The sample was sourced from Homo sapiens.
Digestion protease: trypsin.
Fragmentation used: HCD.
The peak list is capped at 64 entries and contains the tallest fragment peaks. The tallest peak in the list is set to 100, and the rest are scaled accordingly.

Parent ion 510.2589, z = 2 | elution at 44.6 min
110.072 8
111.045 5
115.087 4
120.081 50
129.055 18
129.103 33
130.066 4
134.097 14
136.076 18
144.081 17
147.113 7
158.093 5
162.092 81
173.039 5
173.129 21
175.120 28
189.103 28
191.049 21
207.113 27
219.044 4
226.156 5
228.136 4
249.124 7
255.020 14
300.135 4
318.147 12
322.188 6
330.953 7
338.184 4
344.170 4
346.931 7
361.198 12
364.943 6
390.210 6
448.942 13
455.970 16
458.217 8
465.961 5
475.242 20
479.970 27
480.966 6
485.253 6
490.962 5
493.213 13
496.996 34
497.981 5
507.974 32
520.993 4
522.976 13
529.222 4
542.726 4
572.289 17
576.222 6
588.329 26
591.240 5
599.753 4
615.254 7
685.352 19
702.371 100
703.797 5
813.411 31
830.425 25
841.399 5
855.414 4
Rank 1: [Acetyl]-FQNLNWR
How sure: firm
Mods: acetylation on the N-terminus; Chemical formula: C47H66N14O12; Monoisotopic mass: 1018.4985 Da; Explained intensity: 45%; Observed mass: 1018.503 Da; Order taken from the database: none
Ions assigned:
mz,ion
120.08,imm F
158.09,y_1-NH3
162.09,a_1
175.12,y_1
228.14,int NL
300.14,b_2-H2O
318.15,b_2
344.17,y_2-NH3
361.20,y_2
458.22,y_3-NH3
475.24,y_3
588.33,y_4
685.35,y_5-NH3
702.37,y_5
813.41,y_6-NH3
830.43,y_6